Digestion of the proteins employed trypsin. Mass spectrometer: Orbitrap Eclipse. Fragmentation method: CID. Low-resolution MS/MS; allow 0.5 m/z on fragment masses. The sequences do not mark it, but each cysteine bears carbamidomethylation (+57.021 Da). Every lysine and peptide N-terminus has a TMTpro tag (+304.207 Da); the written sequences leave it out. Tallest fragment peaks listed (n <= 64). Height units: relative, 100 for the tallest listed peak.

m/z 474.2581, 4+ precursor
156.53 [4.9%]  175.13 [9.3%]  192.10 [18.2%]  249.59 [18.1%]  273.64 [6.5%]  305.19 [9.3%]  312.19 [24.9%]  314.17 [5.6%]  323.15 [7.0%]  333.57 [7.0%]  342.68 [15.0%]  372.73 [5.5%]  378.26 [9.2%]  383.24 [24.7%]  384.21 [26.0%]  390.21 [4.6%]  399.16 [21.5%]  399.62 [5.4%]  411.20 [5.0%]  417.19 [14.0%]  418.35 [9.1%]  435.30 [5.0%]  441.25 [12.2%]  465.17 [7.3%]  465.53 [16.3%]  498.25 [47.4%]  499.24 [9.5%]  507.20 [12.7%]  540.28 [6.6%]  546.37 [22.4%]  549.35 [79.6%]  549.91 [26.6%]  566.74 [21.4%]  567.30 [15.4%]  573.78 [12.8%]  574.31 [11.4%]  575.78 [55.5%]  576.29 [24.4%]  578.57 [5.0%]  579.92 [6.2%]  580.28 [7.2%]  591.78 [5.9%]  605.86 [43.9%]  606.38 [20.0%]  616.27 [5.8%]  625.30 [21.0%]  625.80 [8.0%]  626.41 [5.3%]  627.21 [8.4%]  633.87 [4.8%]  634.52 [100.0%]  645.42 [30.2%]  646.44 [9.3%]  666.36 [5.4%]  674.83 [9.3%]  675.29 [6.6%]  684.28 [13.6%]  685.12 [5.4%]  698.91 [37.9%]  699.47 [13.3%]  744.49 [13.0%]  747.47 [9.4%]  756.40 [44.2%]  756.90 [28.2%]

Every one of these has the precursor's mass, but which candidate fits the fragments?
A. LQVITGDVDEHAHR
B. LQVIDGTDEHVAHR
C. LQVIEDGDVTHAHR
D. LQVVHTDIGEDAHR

D, LQVVHTDIGEDAHR. Matching the b and y ions to the spectrum gives 13 for A, 13 for B, 13 for C and 30 for D.

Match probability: 0.99
Peak labels:
* 175.13 = y1
* 312.19 = y2
* 383.24 = y3
* 192.10 = y3++
* 498.25 = y4
* 627.21 = y5
* 314.17 = y5++
* 684.28 = y6
* 342.68 = y6++
* 399.16 = y7++
* 507.20 = y9++
* 575.78 = y10++
* 674.83 = y12++
* 546.37 = b2
* 645.42 = b3
* 744.49 = b4
* 441.25 = b5++
* 549.35 = b7++
* 605.86 = b8++
* 634.52 = b9++
* 698.91 = b10++
* 756.40 = b11++
* 540.28 = b7-H2O++
* 747.47 = b11-H2O++
* 499.24 = y4 13C
* 646.44 = b3 13C
* 685.12 = y6 13C